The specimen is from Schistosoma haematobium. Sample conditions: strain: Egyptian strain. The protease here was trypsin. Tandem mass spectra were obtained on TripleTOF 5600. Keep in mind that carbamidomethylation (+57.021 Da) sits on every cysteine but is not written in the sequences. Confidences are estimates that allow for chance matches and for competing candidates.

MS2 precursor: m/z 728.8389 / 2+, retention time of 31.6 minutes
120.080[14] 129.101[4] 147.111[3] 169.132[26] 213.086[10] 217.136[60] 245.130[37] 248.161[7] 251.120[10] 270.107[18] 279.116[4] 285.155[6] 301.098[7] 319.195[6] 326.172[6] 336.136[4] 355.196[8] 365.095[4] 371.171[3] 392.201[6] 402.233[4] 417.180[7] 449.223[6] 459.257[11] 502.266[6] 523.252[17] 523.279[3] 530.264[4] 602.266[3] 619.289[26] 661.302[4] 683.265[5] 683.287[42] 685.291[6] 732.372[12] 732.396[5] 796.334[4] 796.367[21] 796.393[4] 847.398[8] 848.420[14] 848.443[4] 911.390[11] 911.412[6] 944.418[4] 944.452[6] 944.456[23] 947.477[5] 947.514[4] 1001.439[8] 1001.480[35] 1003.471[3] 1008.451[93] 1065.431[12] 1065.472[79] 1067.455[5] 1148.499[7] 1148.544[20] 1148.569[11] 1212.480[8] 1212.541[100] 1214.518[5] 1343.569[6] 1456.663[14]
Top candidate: IMFGPDICGM(ox)ATK - 0.99
Mods: oxidation on M10 | Calculated mass: 1455.6560 Da | Precursor mass error: +5.0 ppm | Intensity explained: 73% | Bond coverage: 11 of 12 | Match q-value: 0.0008 | Protein: Calreticulin (MS3_00003001, A0A6A5D543) | Protein positions: 128-140 | Neutral mass: 1455.663 Da | Order taken from the database: G9-M10
Fragment annotation:
  120.080 Imm-F
  129.101 y1-H2O
  147.111 y1
  213.086 int PD
  217.136 a2
  245.130 b2
  248.161 y2
  251.120 int MF-CO
  270.107 int GPD
  279.116 int MF
  319.195 y3
  326.172 int PDI
  336.136 int MFG
  365.095 int CGM(ox)
  392.201 b3
  402.233 y4-CH4SO
  417.180 int FGPD
  449.223 b4
  459.257 y5-CH4SO
  523.252 y5
  619.289 y6-CH4SO
  661.302 b6
  683.287 y6
  732.372 y7-CH4SO
  796.367 y7
  847.398 y8-CH4SO
  911.390 y8
  944.452 y9-CH4SO
  1008.451 y9
  1065.472 y10
  1148.544 y11-CH4SO
  1212.541 y11
  1343.569 y12
  1456.663 precursor